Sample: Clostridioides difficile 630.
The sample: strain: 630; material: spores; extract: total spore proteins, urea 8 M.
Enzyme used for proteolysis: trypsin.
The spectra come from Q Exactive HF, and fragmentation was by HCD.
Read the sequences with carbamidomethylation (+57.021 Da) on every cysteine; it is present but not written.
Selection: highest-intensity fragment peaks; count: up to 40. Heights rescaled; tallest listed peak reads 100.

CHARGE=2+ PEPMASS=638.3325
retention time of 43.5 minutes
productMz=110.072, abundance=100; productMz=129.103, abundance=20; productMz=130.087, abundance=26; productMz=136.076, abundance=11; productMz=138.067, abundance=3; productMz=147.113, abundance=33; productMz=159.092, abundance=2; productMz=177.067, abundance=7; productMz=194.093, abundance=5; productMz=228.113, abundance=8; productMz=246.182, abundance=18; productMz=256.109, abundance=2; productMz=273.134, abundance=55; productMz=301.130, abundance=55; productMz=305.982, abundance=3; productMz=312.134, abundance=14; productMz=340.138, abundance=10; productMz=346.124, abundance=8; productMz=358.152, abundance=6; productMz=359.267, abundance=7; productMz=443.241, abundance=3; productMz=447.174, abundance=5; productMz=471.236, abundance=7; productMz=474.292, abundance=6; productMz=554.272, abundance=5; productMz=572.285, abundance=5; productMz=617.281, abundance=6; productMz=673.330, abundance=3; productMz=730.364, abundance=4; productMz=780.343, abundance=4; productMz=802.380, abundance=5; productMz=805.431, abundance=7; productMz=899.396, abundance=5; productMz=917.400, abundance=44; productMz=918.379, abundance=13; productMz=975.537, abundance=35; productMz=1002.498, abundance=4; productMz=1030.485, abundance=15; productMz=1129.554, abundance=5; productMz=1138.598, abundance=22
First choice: HYGLTTEDIVK
How sure: firm, 99%
Also possible: -
Modified residues: none
Chemical formula: C57H90N14O19
Mass error: -0.2 ppm
Explained intensity: 87%
Bond coverage: 10 of 10
Source protein: Transketolase, central and C-terminal (Sedoheptulose-7-phosphate:D-glyceraldehyde-3-phosphate glycolaldehydetransferase) (tkt', Q185J5)
Position in protein: 290-300
Annotated peaks: imm. H 110.072, a(2)+ 273.134, b(2)+ 301.130, b(8)+ 917.400, y(9)+ 975.537, y(1)+ 147.113, y(1)-NH3+ 130.087, y(10)+ 1138.598, y(1)-H2O+ 129.103, y(2)+ 246.182, b(9)+ 1030.485, imm. Y 136.076, b(3)-H2O+ 340.138, internal TED 346.124, b(4)+ 471.236, y(3)+ 359.267, y(7)+ 805.431, y(4)+ 474.292, b(3)+ 358.152, internal TTED 447.174, b(8)-H2O+ 899.396, b(7)+ 802.380, b(5)+ 572.285, b(5)-H2O+ 554.272, b(10)+ 1129.554, b(6)+ 673.330, a(4)+ 443.241